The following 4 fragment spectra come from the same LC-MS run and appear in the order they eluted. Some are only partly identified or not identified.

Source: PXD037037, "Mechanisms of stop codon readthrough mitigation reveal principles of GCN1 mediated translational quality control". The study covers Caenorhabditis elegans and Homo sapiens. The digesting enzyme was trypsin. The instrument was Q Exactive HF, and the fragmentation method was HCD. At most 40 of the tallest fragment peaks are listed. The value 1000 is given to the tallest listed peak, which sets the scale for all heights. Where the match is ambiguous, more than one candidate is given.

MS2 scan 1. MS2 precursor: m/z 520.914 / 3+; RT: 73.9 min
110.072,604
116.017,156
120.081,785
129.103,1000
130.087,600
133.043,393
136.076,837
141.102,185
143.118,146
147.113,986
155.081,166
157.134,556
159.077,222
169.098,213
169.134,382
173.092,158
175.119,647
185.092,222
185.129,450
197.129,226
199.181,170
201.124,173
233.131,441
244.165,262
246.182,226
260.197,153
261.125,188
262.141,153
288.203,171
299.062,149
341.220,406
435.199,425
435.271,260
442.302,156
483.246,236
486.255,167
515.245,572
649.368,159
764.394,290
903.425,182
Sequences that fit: no confident match

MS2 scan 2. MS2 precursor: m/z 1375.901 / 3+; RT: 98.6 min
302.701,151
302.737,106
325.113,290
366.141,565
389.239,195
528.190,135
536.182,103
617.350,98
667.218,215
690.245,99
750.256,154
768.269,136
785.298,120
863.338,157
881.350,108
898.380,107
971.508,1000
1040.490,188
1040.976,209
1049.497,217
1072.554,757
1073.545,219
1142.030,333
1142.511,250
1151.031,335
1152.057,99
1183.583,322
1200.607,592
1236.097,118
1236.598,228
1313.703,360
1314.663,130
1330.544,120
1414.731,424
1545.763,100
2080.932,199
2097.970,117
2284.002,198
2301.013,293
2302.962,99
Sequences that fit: none found

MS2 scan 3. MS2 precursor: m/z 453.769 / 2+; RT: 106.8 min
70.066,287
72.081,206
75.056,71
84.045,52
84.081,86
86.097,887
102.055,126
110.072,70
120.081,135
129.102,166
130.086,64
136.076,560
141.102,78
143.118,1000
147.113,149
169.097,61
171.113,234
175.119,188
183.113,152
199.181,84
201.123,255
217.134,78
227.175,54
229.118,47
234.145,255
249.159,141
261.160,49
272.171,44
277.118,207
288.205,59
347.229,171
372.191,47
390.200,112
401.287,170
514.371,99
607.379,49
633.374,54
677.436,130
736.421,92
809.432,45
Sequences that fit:
  GIEFIISK	85%
Interpreted peaks: 84.045 [Imm-E-H2O], 84.081 [Imm-K-NH3], 86.097 [Imm-L/I], 102.055 [Imm-E], 120.081 [Imm-F], 129.102 [y1-H2O], 130.086 [y1-NH3], 143.118 [a2], 147.113 [y1], 171.113 [b2], 183.113 [internal IS-H2O], 199.181 [internal II-CO], 201.123 [internal IS], 227.175 [internal II], 234.145 [y2], 261.160 [internal FI], 277.118 [internal EF], 347.229 [y3], 372.191 [internal IEF-H2O], 390.200 [internal IEF], 607.379 [y5], 736.421 [y6]

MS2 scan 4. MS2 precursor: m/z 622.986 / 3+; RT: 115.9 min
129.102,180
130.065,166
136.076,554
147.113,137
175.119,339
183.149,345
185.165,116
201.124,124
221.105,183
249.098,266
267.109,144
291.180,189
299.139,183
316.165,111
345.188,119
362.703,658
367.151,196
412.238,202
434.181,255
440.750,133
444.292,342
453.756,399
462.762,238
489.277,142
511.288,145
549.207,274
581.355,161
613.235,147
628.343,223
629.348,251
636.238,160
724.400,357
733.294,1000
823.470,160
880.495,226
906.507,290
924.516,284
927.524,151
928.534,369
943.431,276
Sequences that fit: unidentified